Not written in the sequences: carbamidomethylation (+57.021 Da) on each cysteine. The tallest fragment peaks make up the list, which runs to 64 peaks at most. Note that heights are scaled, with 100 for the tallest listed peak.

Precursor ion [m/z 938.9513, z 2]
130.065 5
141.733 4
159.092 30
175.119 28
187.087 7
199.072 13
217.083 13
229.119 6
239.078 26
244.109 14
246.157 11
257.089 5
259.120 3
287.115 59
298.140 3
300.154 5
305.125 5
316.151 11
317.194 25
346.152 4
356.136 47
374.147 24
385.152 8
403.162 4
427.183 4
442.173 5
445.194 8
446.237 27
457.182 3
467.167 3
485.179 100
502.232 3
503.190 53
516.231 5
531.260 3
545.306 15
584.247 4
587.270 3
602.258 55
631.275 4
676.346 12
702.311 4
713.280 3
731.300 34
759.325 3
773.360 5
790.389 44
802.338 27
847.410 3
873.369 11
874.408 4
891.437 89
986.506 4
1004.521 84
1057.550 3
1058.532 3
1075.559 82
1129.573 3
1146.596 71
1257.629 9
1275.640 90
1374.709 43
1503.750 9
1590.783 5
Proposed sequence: [Carbamyl]-GWSEVEAALTNMVEAAR (confidence 0.90)
PTMs: carbamylation on the N-terminus
Molecular formula: C79H125N23O28S
Calculated mass: 1875.8785 Da
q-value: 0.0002
Source protein: 5-methyltetrahydropteroyltriglutamate--homocysteine methyltransferase (metE, A0A0S4KPR4)
Neutral mass: 1875.888 Da
What each peak is:
y1	175.119
y2	246.157
y3	317.194
y4	446.237
y5	545.306
y6	676.346
y7	790.389
y8	891.437
y9	1004.521
y10	1075.559
y11	1146.596
y12	1275.640
y13	1374.709
y14	1503.750
y15	1590.783
b2	287.115
b3	374.147
b4	503.190
b5	602.258
b6	731.300
b7	802.338
b8	873.369
y7-NH3	773.360
y8-NH3	874.408
y9-H2O	986.506
y10-H2O	1057.550
y10-NH3	1058.532
y11-NH3	1129.573
y12-H2O	1257.629
b3-H2O	356.136
b4-H2O	485.179
b5-H2O	584.247
a2	259.120
a3	346.152
SE-H2O internal	199.072
SE internal	217.083
EV internal	229.119
SEV-H2O internal	298.140
VEA internal	300.154
SEV internal	316.151
WSE-H2O internal	385.152
WSE internal	403.162
SEVE internal	445.194
WSEV internal	502.232
immonium W	159.092

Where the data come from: Origin (species): Candidatus Nitrospira inopinata. For digestion, trypsin was used. How were the spectra acquired? On Q Exactive HF, using HCD.